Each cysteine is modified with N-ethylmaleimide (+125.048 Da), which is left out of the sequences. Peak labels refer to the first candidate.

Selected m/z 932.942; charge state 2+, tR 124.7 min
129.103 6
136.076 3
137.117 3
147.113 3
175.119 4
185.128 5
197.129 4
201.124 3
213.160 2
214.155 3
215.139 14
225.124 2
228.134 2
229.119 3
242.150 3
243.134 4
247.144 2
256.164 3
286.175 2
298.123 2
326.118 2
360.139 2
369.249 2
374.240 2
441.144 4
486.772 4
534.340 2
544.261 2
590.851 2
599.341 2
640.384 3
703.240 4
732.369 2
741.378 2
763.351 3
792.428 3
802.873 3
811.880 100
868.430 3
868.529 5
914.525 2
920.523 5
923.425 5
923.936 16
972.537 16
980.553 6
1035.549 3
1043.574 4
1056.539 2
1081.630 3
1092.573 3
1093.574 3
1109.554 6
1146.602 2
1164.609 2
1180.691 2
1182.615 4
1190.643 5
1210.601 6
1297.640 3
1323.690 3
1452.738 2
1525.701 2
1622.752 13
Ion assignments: y1 at 175.119, internal-LV at 213.160, a2 at 215.139, b2-H2O at 225.124, b2 at 243.134, internal-VF at 247.144, internal-PC-CO at 298.123, internal-PC at 326.118, internal-PCD at 441.144, y4 at 534.340, internal-PCDFD at 703.240, y11^2 at 763.351, y6 at 792.428, y12-H2O^2 at 802.873, y12^2 at 811.880, y13^2 at 868.430, y7 at 920.523, prec-H2O^2 at 923.936, y8 at 1035.549, y9-H2O at 1164.609, y9 at 1182.615, y10 at 1297.640, y11 at 1525.701, y12 at 1622.752
Candidates, best first: {"EIPCDFDKEELVFR": "99%"}
Monoisotopic mass: 1863.8713 Da; Source protein: LD21269p (Dmel\CG7182, Q9VSI1); Location: 91-104; Residues the ladder does not order: L11-F13

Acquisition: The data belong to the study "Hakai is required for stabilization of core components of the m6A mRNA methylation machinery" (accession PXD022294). Origin (species): Drosophila melanogaster. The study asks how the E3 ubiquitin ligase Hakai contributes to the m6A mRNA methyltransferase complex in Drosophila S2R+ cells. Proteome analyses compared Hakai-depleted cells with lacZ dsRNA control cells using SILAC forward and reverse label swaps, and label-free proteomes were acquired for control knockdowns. Sample details: strain: S2R+; material: cells; silac mix: Hakai knockdown (heavy) vs lacZ control knockdown (light), forward. The protein sample was treated with trypsin for digestion. The peptide ions were fragmented by HCD; the mass spectrometer was Q Exactive Plus.